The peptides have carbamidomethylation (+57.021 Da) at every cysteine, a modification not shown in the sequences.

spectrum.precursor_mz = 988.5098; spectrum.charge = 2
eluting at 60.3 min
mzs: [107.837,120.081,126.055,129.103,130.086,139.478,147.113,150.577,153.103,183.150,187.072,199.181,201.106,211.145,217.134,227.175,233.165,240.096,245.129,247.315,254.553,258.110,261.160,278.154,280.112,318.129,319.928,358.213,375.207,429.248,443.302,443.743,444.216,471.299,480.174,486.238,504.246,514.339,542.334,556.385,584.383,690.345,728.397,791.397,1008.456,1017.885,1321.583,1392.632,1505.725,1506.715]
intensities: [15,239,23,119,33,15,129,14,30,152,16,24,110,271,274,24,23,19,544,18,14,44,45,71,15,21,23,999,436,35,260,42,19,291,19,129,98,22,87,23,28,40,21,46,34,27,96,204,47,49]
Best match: IPFLIAGEQSETSVEPMK (0.99)
Chemical formula: C88H142N20O29S
Protein match: Microcystin LR degradation protein MlrC (HMPREF9195_01394, A0AA87NPS9)
Residues: 192-209
Observed mass: 1975.005 Da
Annotation: immonium F at 120.081, y1-H2O at 129.103, y1-NH3 at 130.086, y1 at 147.113, a2 at 183.150, internal GE at 187.072, internal LI-CO at 199.181, b2 at 211.145, internal PF-CO at 217.134, internal LI at 227.175, internal FL-CO at 233.165, internal EQ-H2O at 240.096, internal PF at 245.129, internal EQ at 258.110, internal FL at 261.160, y2 at 278.154, internal SET at 318.129, b3 at 358.213, y3 at 375.207, a4 at 443.302, b4 at 471.299, y4-H2O at 486.238, y4 at 504.246, internal PFLIA at 542.334, a5 at 556.385, b5 at 584.383, y6 at 690.345, y7 at 791.397, y13 at 1392.632, y14 at 1505.725, y14 13C at 1506.715

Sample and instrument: Sample details: material: cell pellet. Proteins were subjected to digestion with trypsin. Instrument = Q Exactive.